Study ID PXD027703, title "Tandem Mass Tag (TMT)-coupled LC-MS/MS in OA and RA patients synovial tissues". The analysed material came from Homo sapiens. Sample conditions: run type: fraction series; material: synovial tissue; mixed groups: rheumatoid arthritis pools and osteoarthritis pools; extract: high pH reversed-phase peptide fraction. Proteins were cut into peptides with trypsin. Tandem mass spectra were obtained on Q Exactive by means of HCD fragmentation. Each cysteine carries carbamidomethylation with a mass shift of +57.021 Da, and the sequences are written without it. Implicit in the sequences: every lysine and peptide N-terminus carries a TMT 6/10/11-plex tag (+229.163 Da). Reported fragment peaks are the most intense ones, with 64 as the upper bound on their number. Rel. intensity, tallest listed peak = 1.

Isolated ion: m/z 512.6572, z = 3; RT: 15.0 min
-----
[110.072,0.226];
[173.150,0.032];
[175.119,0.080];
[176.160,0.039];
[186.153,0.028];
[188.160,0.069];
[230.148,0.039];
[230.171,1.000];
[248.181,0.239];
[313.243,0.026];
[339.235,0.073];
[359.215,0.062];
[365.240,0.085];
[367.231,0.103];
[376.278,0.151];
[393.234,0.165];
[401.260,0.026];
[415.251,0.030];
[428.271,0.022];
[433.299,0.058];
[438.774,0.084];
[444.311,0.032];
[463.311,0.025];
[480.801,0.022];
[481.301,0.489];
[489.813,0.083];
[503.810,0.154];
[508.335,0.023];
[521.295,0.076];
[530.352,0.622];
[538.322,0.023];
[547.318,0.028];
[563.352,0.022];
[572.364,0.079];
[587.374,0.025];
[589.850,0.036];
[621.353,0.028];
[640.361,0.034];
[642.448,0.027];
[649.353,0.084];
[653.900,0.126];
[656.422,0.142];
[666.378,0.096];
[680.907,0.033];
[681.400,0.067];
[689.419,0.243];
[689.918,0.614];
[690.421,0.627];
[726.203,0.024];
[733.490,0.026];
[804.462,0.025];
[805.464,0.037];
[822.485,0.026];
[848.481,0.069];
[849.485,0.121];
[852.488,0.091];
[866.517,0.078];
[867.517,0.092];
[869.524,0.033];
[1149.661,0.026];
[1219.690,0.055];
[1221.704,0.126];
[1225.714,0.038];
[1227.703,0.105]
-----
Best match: YQQKPGK - 99%
Mods: only the fixed ones; Chemical formula: C62[13C]12H121N14[15N]3O17; Explained intensity: 34%; Backbone bonds with an ion: 6 of 6; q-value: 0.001; Termini: one end was not made by the enzyme; Residues the ladder does not order: none
Identified fragments: 230.17 is intact tag, 530.35 is y3, 393.23 is b1, 503.81 is b4++, 376.28 is y1, 365.24 is a1, 649.35 is b3, 572.36 is y6++, 521.30 is b2, 433.30 is y2, 444.31 is y4++, 621.35 is a3, 508.34 is y5++